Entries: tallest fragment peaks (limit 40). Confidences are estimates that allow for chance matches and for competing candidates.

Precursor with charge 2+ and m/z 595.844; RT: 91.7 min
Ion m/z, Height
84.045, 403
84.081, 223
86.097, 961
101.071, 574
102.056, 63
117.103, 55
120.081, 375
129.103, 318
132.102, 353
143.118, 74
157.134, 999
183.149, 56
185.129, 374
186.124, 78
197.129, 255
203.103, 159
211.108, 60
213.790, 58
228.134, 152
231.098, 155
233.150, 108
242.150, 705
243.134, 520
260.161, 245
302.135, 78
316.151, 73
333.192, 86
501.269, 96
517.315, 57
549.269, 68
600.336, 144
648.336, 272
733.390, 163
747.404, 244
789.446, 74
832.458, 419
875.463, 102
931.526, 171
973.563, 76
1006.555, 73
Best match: ALFGKTDVVQI (99%)
PTMs: none | Cleavages seen: 6 of 10 | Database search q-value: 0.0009 | Protein: Ankyrin repeat and SAM domain-containing protein 1A (ANKS1A, Q92625) | Location: 255-265 | Stretches of unproven order: A1-L2, F3-K5, T6-D7
Interpreted peaks: 132.10: y1, 260.16: y2, 1006.56: y9, 185.13: b2, 517.32: b5, 733.39: b7, 832.46: b8, 931.53: b9, 242.15: y2-H2O, 243.13: y2-NH3, 157.13: a2, 186.12: internal GK, 228.13: internal VQ, 316.15: internal TDV, 333.19: internal FGK, 84.05: imm(Q-NH3), 84.08: imm(K-NH3), 86.10: imm(L/I), 101.07: imm(Q), 120.08: imm(F)

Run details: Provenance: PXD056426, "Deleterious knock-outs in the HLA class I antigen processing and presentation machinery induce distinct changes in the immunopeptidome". Organism(s): Homo sapiens. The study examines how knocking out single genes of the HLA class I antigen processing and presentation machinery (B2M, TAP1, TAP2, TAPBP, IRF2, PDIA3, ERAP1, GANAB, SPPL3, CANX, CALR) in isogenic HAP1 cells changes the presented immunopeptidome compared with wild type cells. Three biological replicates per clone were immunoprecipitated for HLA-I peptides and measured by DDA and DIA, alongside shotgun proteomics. The sample: strain: HAP1; material: cultured cells; extract: HLA class I immunopeptides (W6/32 immunoprecipitation). Protease digestion: not performed. Acquired on Q Exactive HF with HCD.